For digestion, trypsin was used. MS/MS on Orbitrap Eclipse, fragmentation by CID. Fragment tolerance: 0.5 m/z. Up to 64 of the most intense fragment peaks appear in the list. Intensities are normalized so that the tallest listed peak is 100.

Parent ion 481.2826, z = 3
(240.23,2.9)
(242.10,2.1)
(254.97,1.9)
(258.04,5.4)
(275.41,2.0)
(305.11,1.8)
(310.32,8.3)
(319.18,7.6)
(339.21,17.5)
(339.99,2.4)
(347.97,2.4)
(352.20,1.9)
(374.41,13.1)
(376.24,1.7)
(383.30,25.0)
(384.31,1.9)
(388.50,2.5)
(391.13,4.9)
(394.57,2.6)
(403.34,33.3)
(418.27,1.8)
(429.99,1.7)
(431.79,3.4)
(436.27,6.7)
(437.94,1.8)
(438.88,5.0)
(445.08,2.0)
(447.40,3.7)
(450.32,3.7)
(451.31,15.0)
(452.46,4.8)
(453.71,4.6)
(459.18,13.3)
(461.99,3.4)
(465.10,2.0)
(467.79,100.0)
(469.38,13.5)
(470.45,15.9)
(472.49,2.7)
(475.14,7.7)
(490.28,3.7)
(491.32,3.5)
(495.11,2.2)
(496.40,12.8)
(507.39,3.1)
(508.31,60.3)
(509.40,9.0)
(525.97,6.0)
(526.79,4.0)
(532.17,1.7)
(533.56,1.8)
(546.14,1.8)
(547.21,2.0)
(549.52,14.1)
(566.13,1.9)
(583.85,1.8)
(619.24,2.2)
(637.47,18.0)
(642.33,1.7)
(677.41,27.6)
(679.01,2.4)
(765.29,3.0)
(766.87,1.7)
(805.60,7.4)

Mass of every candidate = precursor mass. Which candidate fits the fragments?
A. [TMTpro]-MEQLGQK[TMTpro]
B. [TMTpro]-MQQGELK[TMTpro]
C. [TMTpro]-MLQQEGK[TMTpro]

Chosen: C ([TMTpro]-MLQQEGK[TMTpro]). The counts of b and y ions that match are 4 for A, 3 for B and 12 for C.

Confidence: almost certain, 99%
Labelled peaks: 319.18 -> y3++; 339.21 -> b3++; 374.41 -> y4-H2O++; 383.30 -> y4++; 403.34 -> b4++; 436.27 -> b1; 447.40 -> y5++; 451.31 -> y1; 452.46 -> y1 M+1; 467.79 -> b5++; 496.40 -> b6++; 508.31 -> y2; 509.40 -> y2 M+1; 637.47 -> y3; 677.41 -> b3; 805.60 -> b4